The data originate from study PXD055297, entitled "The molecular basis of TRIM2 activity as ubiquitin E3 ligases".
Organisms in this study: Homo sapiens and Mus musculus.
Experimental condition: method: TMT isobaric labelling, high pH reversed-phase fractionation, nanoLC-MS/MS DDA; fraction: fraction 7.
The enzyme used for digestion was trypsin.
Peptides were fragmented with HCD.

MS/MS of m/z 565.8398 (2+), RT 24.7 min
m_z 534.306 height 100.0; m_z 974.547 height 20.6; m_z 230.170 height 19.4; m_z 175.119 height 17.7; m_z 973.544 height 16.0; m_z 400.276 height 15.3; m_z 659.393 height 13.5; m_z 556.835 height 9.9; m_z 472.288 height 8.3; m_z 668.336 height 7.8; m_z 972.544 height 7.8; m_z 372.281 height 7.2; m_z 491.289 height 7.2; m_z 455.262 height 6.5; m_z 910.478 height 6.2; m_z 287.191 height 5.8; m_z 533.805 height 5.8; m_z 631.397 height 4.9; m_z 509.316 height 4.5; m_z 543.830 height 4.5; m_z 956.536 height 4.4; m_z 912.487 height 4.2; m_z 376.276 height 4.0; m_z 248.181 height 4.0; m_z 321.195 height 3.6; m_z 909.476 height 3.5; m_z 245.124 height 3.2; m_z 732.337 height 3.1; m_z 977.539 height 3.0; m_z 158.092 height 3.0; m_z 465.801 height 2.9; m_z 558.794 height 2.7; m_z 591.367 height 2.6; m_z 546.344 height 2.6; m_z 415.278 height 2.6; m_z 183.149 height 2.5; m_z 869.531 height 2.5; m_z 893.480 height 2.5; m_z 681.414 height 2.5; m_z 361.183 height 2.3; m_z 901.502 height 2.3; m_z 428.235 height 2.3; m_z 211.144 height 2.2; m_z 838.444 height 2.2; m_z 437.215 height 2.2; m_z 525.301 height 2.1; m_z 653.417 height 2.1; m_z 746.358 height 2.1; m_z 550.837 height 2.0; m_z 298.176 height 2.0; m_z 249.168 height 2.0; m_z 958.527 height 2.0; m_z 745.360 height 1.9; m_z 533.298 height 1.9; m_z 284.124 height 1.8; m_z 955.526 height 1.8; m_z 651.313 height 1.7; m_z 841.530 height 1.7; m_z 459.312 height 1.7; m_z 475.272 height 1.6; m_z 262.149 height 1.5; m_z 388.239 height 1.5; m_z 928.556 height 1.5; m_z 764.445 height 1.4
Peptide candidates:
  [+42.0106]-ASTK[+229.1629]PLSR (99%)
Modifications: acetylation on the N-terminus and a TMT 6/10/11-plex tag on K4
Molecular formula: C46[13C]4H88N13[15N]O15
Calculated mass: 1129.6658 Da
Precursor mass error: -0.7 ppm
Protein match: Oxaloacetate tautomerase FAHD1, mitochondrial (Fahd1, Q8R0F8)
Position in protein: 2-9
Precursor neutral mass: 1129.665 Da
Residues whose order the peaks leave open: P5-L6
Peak assignments: y1 = 175.119 | y2 = 262.149 | y4 = 472.288 | y5^2 = 415.278 | y6^2 = 465.801 | y7^2 = 509.316 | b4 = 659.393 | b6 = 869.531 | y1-NH3 = 158.092 | y2-NH3 = 245.124 | y4-NH3 = 455.262 | b3-H2O = 284.124 | b4-H2O^2 = 321.195 | a4 = 631.397 | a6 = 841.530 | precursor-H2O^2 = 556.835 | PLS internal = 298.176 | STK[+229.1629] internal = 546.344 | cleaved tag = 230.170